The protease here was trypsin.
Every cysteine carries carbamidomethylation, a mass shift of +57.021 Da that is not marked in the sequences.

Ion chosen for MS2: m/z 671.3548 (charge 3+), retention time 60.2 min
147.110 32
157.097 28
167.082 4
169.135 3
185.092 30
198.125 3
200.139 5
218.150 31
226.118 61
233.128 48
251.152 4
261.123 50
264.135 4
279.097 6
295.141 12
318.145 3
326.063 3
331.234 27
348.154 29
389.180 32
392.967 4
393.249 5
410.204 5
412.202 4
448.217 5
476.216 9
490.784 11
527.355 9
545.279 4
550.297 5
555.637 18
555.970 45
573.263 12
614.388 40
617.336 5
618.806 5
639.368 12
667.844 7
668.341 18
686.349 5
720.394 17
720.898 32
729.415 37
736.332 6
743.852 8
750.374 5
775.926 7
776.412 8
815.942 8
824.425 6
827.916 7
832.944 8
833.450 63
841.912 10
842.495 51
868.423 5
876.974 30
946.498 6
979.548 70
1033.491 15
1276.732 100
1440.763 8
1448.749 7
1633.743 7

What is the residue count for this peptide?
18 residues long.

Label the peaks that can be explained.
147.110 y1 | 218.150 y2 | 331.234 y3 | 527.355 y5 | 614.388 y6 | 729.415 y7 | 842.495 y8 | 979.548 y9 | 1276.732 y12 | 720.394 y13^2 | 832.944 y15^2 | 555.637 y15^3 | 261.123 b2 | 348.154 b3 | 573.263 b5 | 736.332 b6 | 1033.491 b9 | 200.139 y2-18 | 775.926 y14-17^2 | 824.425 y15-17^2 | 233.128 a2 | 157.097 int(PS-28) | 167.082 int(PS-18) | 185.092 int(PS) | 198.125 int(PQ-28) | 226.118 int(PQ) | 251.152 int(LH) | 389.180 int(PQY) | 410.204 int(PSPQ) | 476.216 int(SPQY) | 686.349 int(PQYPSL)

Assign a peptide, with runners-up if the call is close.
YPSPQYPSLHLDSPVLAK, confident